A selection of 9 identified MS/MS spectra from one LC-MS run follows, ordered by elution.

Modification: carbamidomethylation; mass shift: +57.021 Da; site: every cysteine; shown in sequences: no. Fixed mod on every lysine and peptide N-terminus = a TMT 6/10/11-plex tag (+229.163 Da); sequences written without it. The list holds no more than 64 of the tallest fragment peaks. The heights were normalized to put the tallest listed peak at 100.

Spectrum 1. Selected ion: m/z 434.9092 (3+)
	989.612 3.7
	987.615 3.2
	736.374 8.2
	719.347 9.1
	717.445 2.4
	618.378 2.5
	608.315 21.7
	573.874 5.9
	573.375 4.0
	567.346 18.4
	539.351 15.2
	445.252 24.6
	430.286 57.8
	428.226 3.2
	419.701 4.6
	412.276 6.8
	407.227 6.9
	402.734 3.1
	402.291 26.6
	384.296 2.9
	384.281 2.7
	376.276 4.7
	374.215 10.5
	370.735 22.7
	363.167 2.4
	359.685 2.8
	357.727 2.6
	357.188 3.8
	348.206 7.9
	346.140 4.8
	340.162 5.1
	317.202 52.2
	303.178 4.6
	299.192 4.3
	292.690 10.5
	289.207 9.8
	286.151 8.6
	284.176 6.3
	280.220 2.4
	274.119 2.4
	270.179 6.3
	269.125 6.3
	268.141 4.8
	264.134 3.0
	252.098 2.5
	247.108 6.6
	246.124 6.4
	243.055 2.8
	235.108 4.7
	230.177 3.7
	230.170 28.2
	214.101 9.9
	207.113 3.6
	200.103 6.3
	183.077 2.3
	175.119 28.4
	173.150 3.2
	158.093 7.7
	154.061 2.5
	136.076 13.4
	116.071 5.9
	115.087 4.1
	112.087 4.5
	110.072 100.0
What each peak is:
y1 +R	175.119
y2 +Q	303.178
y3 +A	374.215
y4 +A	445.252
y5 +Y	608.315
y6 +Q	736.374
b1 +S	317.202
b2 +L	430.286
b3 +H	567.346
b3++	284.176
b4++ +Q	348.206
y1-NH3	158.093
y2-NH3	286.151
y3-NH3	357.188
y4-NH3	428.226
y6-NH3	719.347
b2-H2O	412.276
a1	289.207
a2	402.291
a3	539.351
internal AQ	200.103
internal YA-CO	207.113
internal YA	235.108
internal QYA	363.167
imm. H	110.072
imm. R-NH3	112.087
imm. Y	136.076
whole tag	230.170
Ranked matches:
1. SLHQYAAQR (high)
Molecular formula: C54[13C]4H92N17[15N]O16 | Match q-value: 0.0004

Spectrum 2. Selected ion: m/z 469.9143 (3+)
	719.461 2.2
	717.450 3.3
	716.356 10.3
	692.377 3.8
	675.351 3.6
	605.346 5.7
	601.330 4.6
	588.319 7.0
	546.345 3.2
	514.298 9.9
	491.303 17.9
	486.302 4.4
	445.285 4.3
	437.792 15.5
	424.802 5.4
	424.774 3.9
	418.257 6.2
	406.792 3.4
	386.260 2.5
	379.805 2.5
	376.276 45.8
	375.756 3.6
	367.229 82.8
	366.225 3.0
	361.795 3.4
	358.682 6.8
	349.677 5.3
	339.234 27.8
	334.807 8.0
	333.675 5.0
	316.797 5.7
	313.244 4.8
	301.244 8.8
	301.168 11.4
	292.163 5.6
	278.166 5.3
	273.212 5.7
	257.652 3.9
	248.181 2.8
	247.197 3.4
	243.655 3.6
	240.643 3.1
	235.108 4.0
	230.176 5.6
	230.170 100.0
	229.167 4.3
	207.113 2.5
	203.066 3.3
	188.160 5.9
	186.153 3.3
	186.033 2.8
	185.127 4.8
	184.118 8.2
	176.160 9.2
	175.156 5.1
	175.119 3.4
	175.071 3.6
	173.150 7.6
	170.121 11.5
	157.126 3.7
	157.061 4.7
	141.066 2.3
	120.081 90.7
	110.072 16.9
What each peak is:
y1 +K	376.276
y2 +D	491.303
y3 +N	605.346
y4 +S	692.377
b1 +H	367.229
b1++	184.118
b2 +F	514.298
b2++	257.652
b3 +S	601.330
b3++	301.168
b4 +D	716.356
b4++	358.682
y3-NH3	588.319
y4-NH3	675.351
b3-H2O++	292.163
b4-H2O++	349.677
a1	339.234
a2	486.302
internal SD-CO	175.071
internal SD	203.066
internal FS-CO	207.113
internal FS	235.108
imm. H	110.072
imm. F	120.081
whole tag	230.170
Ranked matches:
1. HFSDSNDK (high)
Molecular formula: C55[13C]8H96N14[15N]2O20 | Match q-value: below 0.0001

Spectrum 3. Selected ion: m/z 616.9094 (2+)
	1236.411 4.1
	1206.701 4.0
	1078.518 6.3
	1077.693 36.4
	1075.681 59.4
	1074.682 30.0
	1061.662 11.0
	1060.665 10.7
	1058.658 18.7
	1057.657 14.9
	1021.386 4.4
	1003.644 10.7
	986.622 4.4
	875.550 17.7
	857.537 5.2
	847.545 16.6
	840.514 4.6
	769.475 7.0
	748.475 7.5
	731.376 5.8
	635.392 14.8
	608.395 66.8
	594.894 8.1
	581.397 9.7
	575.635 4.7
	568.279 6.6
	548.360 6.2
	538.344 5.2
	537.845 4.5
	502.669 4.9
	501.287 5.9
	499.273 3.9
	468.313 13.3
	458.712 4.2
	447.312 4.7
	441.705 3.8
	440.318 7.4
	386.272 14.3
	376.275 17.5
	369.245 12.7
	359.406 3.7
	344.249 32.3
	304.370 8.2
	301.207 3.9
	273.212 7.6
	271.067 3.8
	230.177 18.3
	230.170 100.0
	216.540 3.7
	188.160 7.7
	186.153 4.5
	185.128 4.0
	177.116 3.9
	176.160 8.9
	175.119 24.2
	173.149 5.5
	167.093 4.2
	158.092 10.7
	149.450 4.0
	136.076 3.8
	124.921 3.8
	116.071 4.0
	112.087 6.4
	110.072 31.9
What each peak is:
y1 +K	376.275
y2 +A	447.312
y3 +T	548.360
y4 +S	635.392
y5 +I	748.475
y6 +V	847.545
b1 +R	386.272
b6	857.537
b2-NH3	468.313
b3-NH3	581.397
b5-NH3	769.475
b6-NH3	840.514
precursor-NH3++	608.395
imm. R-NH3	112.087
whole tag	230.170
Ranked matches:
1. RVISTAK (high)
Molecular formula: C49[13C]8H103N13[15N]2O14 | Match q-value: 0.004

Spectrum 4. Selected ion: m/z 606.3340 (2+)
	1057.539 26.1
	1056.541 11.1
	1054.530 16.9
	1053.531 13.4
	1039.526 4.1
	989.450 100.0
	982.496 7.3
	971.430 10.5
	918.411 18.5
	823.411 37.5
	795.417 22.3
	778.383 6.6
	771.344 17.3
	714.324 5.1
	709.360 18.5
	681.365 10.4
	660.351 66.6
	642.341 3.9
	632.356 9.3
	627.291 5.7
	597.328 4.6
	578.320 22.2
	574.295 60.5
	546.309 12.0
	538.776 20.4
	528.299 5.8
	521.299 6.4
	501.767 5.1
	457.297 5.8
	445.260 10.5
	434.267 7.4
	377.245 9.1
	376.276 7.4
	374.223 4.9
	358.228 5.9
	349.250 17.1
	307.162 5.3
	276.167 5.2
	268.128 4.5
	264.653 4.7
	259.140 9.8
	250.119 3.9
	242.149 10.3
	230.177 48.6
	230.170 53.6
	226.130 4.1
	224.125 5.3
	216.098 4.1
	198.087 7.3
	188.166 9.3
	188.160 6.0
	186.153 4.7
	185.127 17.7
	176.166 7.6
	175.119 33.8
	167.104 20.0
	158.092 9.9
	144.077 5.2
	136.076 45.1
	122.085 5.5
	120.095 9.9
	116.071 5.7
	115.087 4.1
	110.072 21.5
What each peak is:
y1 +R	175.119
y2 +T	276.167
b2 +GS	374.223
b3 +A	445.260
b4 +T	546.309
b5 +N	660.351
b6 +Y	823.411
y1-NH3	158.092
y2-NH3	259.140
b4-H2O	528.299
b5-H2O	642.341
a5	632.356
a6	795.417
precursor-H2O++	597.328
imm. Y	136.076
whole tag	230.170
Ranked matches:
1. GSATNYITR (high)
Molecular formula: C49[13C]4H87N14[15N]O17 | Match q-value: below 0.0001

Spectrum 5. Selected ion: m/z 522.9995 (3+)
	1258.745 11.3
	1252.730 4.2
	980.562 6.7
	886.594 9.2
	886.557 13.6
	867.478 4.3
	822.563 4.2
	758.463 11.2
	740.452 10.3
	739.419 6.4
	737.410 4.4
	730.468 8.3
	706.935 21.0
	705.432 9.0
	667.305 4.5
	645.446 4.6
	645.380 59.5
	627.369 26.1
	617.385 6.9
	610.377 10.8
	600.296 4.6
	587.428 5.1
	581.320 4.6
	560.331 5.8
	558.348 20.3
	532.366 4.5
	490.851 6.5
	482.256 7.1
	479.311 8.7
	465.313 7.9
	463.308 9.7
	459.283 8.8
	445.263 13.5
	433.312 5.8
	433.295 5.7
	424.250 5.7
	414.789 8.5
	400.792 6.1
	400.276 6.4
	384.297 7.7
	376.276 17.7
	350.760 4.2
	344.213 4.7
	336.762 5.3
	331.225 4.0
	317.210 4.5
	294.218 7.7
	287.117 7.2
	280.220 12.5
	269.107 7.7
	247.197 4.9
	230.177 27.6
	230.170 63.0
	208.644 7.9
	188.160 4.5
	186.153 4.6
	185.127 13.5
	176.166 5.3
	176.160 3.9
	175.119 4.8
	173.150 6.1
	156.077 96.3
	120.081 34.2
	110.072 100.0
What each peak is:
y1 +K	376.276
y2 +S	463.308
y3 +F	610.377
y4 +E	739.419
y5 +Q	867.478
y6 +L	980.562
b1 +K	587.428
b1++	294.218
b2++ +L	350.760
b3++ +Q	414.789
b4++ +E	479.311
imm. F	120.081
whole tag	230.170
Ranked matches:
1. KLQEFSK (fairly high)
Molecular formula: C64[13C]12H126N13[15N]3O18 | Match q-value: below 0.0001

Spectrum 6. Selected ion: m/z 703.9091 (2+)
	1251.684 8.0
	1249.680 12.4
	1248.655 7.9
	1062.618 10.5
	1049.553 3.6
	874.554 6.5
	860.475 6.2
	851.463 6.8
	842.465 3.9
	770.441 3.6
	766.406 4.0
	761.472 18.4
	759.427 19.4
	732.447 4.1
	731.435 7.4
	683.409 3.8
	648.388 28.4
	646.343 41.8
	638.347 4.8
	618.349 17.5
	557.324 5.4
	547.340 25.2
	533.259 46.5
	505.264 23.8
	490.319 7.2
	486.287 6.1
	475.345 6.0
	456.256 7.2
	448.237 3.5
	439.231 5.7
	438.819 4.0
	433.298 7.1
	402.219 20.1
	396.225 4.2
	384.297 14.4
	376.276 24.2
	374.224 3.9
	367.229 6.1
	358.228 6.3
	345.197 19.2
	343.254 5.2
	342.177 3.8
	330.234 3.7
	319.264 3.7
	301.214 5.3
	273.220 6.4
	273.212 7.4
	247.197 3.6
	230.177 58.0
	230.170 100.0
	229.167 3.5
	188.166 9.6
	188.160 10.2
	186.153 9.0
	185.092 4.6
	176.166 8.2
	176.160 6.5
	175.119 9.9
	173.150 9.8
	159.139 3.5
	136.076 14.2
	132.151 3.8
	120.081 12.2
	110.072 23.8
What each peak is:
y1 +K	376.276
y2 +G	433.298
y3 +N	547.340
b1 +Q	358.228
b3 +LM[Oxidation]	618.349
b4 +I	731.435
b5 +E	860.475
b5-H2O	842.465
a1	330.234
whole tag	230.170
Ranked matches:
1. QLM[Oxidation]IENGK (fairly high)
Molecular formula: C55[13C]8H109N13[15N]2O18S | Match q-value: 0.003

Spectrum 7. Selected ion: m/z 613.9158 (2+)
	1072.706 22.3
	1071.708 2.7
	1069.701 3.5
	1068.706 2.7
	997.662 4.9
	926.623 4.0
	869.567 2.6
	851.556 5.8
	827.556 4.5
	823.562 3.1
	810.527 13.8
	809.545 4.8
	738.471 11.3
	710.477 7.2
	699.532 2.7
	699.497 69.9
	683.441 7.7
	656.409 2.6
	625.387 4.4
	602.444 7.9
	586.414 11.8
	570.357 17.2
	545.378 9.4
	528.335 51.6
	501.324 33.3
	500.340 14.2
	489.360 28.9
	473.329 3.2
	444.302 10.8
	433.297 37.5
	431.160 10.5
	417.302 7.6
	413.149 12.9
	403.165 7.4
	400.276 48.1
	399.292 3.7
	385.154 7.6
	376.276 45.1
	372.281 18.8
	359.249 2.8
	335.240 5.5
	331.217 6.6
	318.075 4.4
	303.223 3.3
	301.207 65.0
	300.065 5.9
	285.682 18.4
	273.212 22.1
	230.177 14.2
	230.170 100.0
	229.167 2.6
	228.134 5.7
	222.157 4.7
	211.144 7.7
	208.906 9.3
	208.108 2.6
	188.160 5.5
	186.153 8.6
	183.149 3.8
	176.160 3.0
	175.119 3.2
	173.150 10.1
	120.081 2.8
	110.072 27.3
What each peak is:
y1 +K	376.276
y2 +L	489.360
y3 +L	602.444
y4 +P	699.497
y5 +Q	827.556
y6 +V	926.623
b1 +A	301.207
b2 +V	400.276
b3 +Q	528.335
b4 +P	625.387
b5 +L	738.471
b6 +L	851.556
y1-NH3	359.249
y5-NH3	810.527
a1	273.212
a2	372.281
a3	500.340
a5	710.477
a6	823.562
internal PL-CO	183.149
internal PL	211.144
internal VQ	228.134
whole tag	230.170
Ranked matches:
1. AVQPLLK (high)
Molecular formula: C52[13C]8H105N11[15N]2O13 | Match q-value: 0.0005

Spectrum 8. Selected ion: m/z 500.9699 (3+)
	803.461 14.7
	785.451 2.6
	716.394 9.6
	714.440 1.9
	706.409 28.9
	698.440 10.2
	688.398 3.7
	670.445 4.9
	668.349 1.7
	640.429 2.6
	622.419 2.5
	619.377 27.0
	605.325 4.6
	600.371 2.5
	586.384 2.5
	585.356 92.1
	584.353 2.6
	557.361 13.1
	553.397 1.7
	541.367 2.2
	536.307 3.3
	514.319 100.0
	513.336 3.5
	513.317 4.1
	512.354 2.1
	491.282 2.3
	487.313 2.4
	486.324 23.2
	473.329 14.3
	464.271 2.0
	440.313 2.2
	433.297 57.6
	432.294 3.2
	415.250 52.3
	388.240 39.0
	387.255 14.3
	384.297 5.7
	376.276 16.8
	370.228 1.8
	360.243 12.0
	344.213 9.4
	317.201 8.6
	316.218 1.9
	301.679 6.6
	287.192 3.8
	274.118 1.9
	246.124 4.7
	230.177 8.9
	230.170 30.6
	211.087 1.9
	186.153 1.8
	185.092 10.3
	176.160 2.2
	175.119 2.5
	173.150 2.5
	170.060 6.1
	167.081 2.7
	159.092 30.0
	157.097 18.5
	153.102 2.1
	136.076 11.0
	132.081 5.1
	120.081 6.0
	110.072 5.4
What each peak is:
y1 +K	376.276
y2 +G	433.297
y3 +W	619.377
y4 +S	706.409
y5 +P	803.461
b1 +G	287.192
b2 +G	344.213
b3 +A	415.250
b4 +V	514.319
b5 +A	585.356
b6 +I	698.440
y3-NH3++	301.679
y4-H2O	688.398
y5-H2O	785.451
a2	316.218
a3	387.255
a4	486.324
a5	557.361
a6	670.445
internal PS-CO	157.097
internal PS-H2O	167.081
internal PS	185.092
internal SW-CO	246.124
internal SW	274.118
imm. W	159.092
whole tag	230.170
Ranked matches:
1. GGAVAIPSWGK (high)
Molecular formula: C64[13C]8H115N15[15N]2O17 | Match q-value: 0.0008

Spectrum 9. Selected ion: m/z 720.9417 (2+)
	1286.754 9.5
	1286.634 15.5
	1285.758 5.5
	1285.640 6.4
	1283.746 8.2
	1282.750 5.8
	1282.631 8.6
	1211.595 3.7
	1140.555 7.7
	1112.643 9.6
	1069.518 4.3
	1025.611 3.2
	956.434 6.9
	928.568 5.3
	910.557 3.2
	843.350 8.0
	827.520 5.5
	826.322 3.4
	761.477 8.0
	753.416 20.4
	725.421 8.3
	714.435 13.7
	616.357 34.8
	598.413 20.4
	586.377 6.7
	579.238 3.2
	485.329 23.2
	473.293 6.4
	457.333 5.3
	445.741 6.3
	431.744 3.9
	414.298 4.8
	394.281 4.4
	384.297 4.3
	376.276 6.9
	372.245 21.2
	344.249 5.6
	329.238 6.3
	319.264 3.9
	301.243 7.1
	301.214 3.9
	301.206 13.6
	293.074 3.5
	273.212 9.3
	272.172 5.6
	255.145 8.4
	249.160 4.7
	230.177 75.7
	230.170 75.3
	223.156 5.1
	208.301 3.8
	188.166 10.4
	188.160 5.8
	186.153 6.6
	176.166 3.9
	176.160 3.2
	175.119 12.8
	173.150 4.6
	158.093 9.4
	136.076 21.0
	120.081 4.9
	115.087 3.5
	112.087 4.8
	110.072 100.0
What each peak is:
y1 +R	175.119
y2 +P	272.172
y9	1025.611
y10 +S	1112.643
b1 +V	329.238
b3 +SG	473.293
b4 +L	586.377
b5 +Q	714.435
b6 +L	827.520
b7 +T	928.568
y1-NH3	158.093
y2-NH3	255.145
b7-H2O	910.557
a1	301.243
imm. R-NH3	112.087
whole tag	230.170
Ranked matches:
1. VSGLQLTLQPR (fairly high)
Molecular formula: C61[13C]4H114N17[15N]O18 | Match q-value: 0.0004

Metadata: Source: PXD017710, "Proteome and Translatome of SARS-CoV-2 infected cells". The sample derives from Homo sapiens. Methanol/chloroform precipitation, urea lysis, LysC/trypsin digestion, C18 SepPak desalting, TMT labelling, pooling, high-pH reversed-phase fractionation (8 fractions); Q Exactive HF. Sample conditions: run type: fraction series; material: cells; fraction: 7. The enzyme used for digestion was trypsin. MS2 spectra: HCD, acquired on Q Exactive HF.